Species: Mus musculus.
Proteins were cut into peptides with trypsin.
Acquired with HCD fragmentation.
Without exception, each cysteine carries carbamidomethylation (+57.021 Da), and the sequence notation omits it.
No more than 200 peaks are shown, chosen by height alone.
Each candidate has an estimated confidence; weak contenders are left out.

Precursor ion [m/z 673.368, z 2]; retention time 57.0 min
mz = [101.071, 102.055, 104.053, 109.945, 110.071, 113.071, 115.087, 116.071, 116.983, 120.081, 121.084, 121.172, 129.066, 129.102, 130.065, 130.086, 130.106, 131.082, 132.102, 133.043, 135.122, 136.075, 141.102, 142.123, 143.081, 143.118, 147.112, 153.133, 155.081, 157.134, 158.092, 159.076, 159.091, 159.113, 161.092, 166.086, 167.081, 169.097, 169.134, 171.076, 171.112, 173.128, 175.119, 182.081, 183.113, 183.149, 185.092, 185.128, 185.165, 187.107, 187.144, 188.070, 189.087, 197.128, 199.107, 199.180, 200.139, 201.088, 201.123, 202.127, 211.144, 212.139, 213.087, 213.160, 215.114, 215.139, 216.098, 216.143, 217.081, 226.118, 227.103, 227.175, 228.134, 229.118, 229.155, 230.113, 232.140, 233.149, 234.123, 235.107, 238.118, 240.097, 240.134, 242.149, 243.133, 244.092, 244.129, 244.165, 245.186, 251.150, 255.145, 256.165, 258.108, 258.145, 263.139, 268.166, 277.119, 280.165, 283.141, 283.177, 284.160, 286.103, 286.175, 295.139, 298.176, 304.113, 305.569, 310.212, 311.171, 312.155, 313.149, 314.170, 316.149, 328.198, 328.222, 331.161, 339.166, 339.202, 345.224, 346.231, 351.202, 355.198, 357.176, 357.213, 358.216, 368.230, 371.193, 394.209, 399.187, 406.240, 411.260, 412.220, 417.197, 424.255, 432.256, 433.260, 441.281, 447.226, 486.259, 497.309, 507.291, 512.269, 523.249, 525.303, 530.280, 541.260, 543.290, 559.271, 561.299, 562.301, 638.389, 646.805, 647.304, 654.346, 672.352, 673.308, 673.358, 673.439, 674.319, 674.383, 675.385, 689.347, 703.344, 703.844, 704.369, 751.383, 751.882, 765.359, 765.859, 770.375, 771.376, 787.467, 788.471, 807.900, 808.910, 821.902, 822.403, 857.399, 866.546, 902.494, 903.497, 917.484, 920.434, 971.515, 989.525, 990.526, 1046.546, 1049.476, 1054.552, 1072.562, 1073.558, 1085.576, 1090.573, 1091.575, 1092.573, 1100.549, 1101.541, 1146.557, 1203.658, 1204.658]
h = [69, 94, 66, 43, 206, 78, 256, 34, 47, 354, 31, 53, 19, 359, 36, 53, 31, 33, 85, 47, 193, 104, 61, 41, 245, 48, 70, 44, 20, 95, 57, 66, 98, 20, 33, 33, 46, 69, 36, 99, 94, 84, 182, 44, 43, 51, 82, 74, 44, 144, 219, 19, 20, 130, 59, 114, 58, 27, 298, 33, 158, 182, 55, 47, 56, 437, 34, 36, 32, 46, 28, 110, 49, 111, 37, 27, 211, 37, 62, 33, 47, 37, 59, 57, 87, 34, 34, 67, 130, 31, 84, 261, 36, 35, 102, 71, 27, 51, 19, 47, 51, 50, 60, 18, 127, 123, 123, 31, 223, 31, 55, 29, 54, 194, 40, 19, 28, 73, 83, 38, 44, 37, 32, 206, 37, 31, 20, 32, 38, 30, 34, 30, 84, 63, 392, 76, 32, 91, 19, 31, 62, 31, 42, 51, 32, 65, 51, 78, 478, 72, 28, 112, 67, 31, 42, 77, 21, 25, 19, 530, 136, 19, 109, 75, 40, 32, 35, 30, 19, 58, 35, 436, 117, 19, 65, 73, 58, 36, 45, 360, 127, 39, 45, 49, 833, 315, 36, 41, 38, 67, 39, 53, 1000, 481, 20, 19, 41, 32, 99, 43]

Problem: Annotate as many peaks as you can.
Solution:
175.119	y1
232.140	y2
345.224	y3
432.256	y4
561.299	y5
787.467	y7
902.494	y8
989.525	y9
1090.573	y10
1203.658	y11
143.081	b2
256.165	b3
357.213	b4
559.271	b6
158.092	y1-NH3
215.114	y2-NH3
328.198	y3-NH3
543.290	y5-H2O
971.515	y9-H2O
486.259	y9-H2O++
1072.562	y10-H2O
339.202	b4-H2O
541.260	b6-H2O
654.346	b7-H2O
115.087	a2
143.118	int(LG-CO)
157.134	int(AI-CO)
161.092	int(TS-CO)
171.076	int(TS-H2O)
171.112	int(LG)
173.128	int(SL-CO)
183.113	int(SL-H2O)
185.128	int(AI)
187.144	int(IT-CO)
189.087	int(TS)
197.128	int(IT-H2O)
199.180	int(LL-CO)
201.123	int(SL)
215.139	int(IT)
217.081	int(ES)
227.175	int(LL)
229.118	int(DL)
240.134	int(SLG-H2O)
243.133	int(LE)
258.145	int(SLG)
268.166	int(AIT-H2O)
286.103	int(TSD-H2O)
286.175	int(AIT)
304.113	int(TSD)
316.149	int(SDL)
417.197	int(ITSD)
102.055	imm(E)
202.127	int(SL) isotope
216.143	int(IT) isotope
358.216	b4 isotope
433.260	y4 isotope
562.301	y5 isotope
788.471	y7 isotope
903.497	y8 isotope
990.526	y9 isotope
1073.558	y10-H2O isotope
1091.575	y10 isotope
1092.573	y10 2nd isotope
1204.658	y11 isotope

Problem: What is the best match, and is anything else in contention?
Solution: AAITSDLLESLGR (confidence 99%)

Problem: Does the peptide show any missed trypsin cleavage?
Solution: There are none.

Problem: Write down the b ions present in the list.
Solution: b2, b3, b4 and b6.

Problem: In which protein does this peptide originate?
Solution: Periostin (Postn, Q62009), residues 255 to 267.

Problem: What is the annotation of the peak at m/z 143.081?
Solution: The signal at m/z 143.081 is annotated b2: the first 2 residues (AA), charge 1+.